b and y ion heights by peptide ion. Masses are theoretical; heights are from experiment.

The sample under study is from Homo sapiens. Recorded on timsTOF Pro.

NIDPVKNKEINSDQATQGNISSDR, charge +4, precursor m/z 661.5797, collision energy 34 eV
228.134 = 50 <b2>
343.161 = 35 <b3>
377.178 = 53 <y3>
438.712 = 33 <y8 2+>
440.214 = 38 <b4>
464.210 = 100 <y4>
489.236 = 39 <y9 2+>
577.294 = 69 <y5>
676.862 = 40 <b12 2+>
691.337 = 16 <y6>
734.376 = 40 <b13 2+>
748.358 = 64 <y7>
798.405 = 41 <b14 2+>
833.923 = 27 <b15 2+>
876.417 = 25 <y8>
909.515 = 16 <b8>
1034.009 = 35 <b19 2+>
1038.558 = 25 <b9>
1265.685 = 5 <b11>
1352.717 = 31 <b12>
1378.619 = 4 <y13>

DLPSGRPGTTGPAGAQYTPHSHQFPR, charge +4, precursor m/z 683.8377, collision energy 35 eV
503.254 = 88 <y8 2+>
520.262 = 100 <b11 2+>
699.339 = 89 <y11 2+>
847.413 = 68 <y15 2+>
875.924 = 7 <y16 2+>
908.449 = 60 <y7>
982.495 = 65 <b10>
1005.482 = 55 <y19 2+>
1005.501 = 62 <y8>

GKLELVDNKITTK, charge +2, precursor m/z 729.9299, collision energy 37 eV
299.208 = 57 <b3>
349.208 = 72 <y3>
428.250 = 63 <b4>
541.334 = 42 <b5>
640.403 = 43 <b6>
704.430 = 40 <y6>
755.430 = 60 <b7>
819.457 = 22 <y7>
869.473 = 44 <b8>
918.525 = 100 <y8>
1031.609 = 70 <y9>
1110.652 = 52 <b10>
1160.652 = 21 <y10>
1273.736 = 22 <y11>

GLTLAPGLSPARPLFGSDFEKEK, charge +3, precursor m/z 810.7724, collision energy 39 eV
272.160 = 71 <b3>
276.155 = 41 <y2>
385.245 = 29 <b4>
456.282 = 35 <b5>
680.361 = 44 <y5>
723.440 = 26 <b8>
795.388 = 24 <y6>
810.923 = 70 <y14 2+>
854.439 = 85 <y15 2+>
939.442 = 21 <y8>
939.491 = 45 <y17 2+>
988.018 = 100 <y18 2+>
1023.536 = 60 <y19 2+>
1080.078 = 37 <y20 2+>
1130.602 = 44 <y21 2+>